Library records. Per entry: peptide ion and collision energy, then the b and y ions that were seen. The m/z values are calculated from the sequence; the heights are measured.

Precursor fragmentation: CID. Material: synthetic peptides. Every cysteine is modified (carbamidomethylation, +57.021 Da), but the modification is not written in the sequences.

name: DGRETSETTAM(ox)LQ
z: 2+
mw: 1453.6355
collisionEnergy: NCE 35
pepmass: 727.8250
mz_values: [260.160,329.157,388.164,407.196,458.199,478.233,489.212,524.731,559.247,579.281,598.248,641.801,646.279,654.790,670.312,680.328,775.322,809.371,876.369,896.403,977.417,997.451,1048.454,1126.493,1195.490,1282.594,1308.574]
intensity_values: [33,3,1,44,7,24,1,4,24,39,93,10,85,100,12,51,73,12,57,21,55,8,96,4,86,1,75]
ion: ["y2","b3","b7 2+","y3","b4","y4","b9 2+","b10 2+","b5","y5","b11 2+","y11 2+","b6","b12 2+","y12 2+","y6","b7","y7","b8","y8","b9","y9","b10","y10","b11","y11","b12"]

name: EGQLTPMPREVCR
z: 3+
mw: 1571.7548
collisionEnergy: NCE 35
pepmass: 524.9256
mz_values: [168.078,175.119,187.071,217.613,282.134,315.130,335.150,360.185,408.711,428.214,434.218,474.231,505.758,522.758,529.262,563.261,570.279,573.281,626.314,629.823,693.853,699.829,719.362,722.363,757.355,816.414,854.408,947.455]
intensity_values: [1,4,1,1,1,4,2,1,37,5,8,12,3,1,1,5,1,100,1,33,7,1,1,2,2,3,1,1]
ion: ["y2 2+","y1","b2","y3 2+","y4 2+","b3","y2","y5 2+","y6 2+","b4","y3","y7 2+","b9 2+","y8 2+","b5","y4","b10 2+","y9 2+","b6","y10 2+","y11 2+","b12 2+","y5","y12 2+","b7","y6","b8","y7"]

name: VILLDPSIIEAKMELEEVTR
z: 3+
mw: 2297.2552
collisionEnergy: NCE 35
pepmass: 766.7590
mz_values: [276.167,317.164,326.244,375.235,438.227,439.328,504.278,554.355,567.795,603.313,633.320,651.408,667.835,724.377,738.440,746.404,824.435,833.478,851.524,872.961,875.447,898.000,930.475,964.608,987.017,1006.487,1012.055,1043.559,1062.579,1093.650,1100.101,1134.582,1164.688,1205.620,1334.662]
intensity_values: [1,1,5,1,1,2,1,3,1,1,1,1,1,1,1,1,1,1,1,23,1,1,35,1,35,1,1,100,1,1,1,1,1,1,1]
ion: ["y2","y5 2+","b3","y3","y7 2+","b4","y4","b5","y9 2+","y10 2+","y5","b6","y11 2+","y12 2+","b7","y6","y14 2+","b15 2+","b8","y15 2+","y7","b16 2+","y16 2+","b9","y17 2+","y8","b18 2+","y18 2+","b19 2+","b10","y19 2+","y9","b11","y10","y11"]

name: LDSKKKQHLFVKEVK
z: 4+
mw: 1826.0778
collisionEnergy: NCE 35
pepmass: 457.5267
mz_values: [147.113,168.444,188.116,191.452,201.467,229.118,234.150,246.181,252.163,276.836,288.185,301.697,316.150,333.871,350.721,360.217,375.224,375.231,376.557,409.240,414.751,419.256,431.773,442.263,444.245,483.280,484.961,500.303,503.319,504.652,527.975,539.822,564.332,572.005,572.340,602.387,613.356,628.380,662.890,692.427,700.435,726.938,749.456,756.475,828.494,857.504,862.540,965.553,999.599,1078.637,1127.657]
intensity_values: [12,1,1,1,6,13,2,54,2,9,2,6,2,2,4,4,19,19,5,15,28,47,26,34,12,13,10,62,15,16,33,17,100,86,89,32,28,53,4,5,2,6,19,1,1,1,8,1,5,1,1]
ion: ["y1","y4 3+","y3 2+","b5 3+","y5 3+","b2","b6 3+","y2","y4 2+","b7 3+","y7 3+","y5 2+","b3","y8 3+","b6 2+","b9 3+","y3","y6 2+","y9 3+","b10 3+","b7 2+","y10 3+","y7 2+","b11 3+","b4","b8 2+","b12 3+","y8 2+","y4","y12 3+","b13 3+","b9 2+","y9 2+","y14 3+","b5","y5","b10 2+","y10 2+","b11 2+","y11 2+","b6","b12 2+","y6","y12 2+","b7","y14 2+","y7","b8","y8","b9","y9"]

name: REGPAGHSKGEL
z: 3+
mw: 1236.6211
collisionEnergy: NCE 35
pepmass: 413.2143
mz_values: [132.102,220.616,256.135,261.145,267.150,284.646,286.151,318.166,335.680,343.172,353.175,364.190,396.691,399.709,440.225,446.261,448.235,460.738,476.746,489.249,511.262,533.293,541.267,553.771,568.284,670.352,705.343,727.373,792.375,798.410,952.485]
intensity_values: [8,5,2,1,1,1,4,1,52,17,31,22,14,4,1,4,1,11,11,13,16,44,2,100,47,4,3,5,1,2,1]
ion: ["y1","b4 2+","b5 2+","y2","y5 2+","b6 2+","b2","y3","y6 2+","b3","b7 2+","y7 2+","b8 2+","y8 2+","b4","y4","y9 2+","b9 2+","y10 2+","b10 2+","b5","y5","y11 2+","b11 2+","b6","y6","b7","y7","b8","y8","y10"]

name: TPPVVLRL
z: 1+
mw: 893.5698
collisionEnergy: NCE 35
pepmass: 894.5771
mz_values: [288.203,296.160,395.229,401.287,494.297,500.355,599.424,607.381,696.477,763.482,793.529]
intensity_values: [3,3,6,3,19,5,4,14,26,100,24]
ion: ["y2","b3","b4","y3","b5","y4","y5","b6","y6","b7","y7"]